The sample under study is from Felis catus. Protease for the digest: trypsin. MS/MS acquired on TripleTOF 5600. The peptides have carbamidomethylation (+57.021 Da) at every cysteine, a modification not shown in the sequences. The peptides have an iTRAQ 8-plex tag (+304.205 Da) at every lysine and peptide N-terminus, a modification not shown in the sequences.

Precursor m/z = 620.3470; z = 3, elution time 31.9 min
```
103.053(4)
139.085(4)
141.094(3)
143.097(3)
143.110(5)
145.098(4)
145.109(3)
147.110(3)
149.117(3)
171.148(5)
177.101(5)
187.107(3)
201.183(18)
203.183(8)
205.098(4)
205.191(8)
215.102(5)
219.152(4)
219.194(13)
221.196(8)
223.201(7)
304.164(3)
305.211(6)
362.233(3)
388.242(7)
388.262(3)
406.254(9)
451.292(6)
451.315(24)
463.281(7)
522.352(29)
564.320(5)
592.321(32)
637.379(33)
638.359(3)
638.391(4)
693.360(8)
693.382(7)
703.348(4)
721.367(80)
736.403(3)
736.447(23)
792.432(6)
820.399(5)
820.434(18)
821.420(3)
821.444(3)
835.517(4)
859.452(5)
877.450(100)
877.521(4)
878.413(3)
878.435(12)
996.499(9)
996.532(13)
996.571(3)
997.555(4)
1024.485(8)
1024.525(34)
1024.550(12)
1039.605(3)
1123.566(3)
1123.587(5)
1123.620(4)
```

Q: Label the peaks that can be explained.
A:
y1 451.315
y2 522.352
y3 637.379
y4 736.447
y5 835.517
y7 1039.605
b1 406.254
b2 463.281
b3 592.321
b4 721.367
b5 820.434
b6 877.450
b7 1024.525
b8 1123.587
b4-H2O 703.348
b6-H2O 859.452
a3 564.320
a5 792.432
a7 996.532
internal-GF-CO 177.101
internal-VD-CO 187.107
internal-GF 205.098
internal-VD 215.102
internal-VGF 304.164
intact tag 305.211
b5 isotope 821.444

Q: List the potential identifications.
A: TGEEVGFVVDAK
Reliability: 0.99

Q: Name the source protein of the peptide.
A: Calponin-homology (CH) domain-containing protein (FLNB, A0ABI7YC43), residues 1661 to 1672.

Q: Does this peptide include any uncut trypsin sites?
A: The peptide contains none.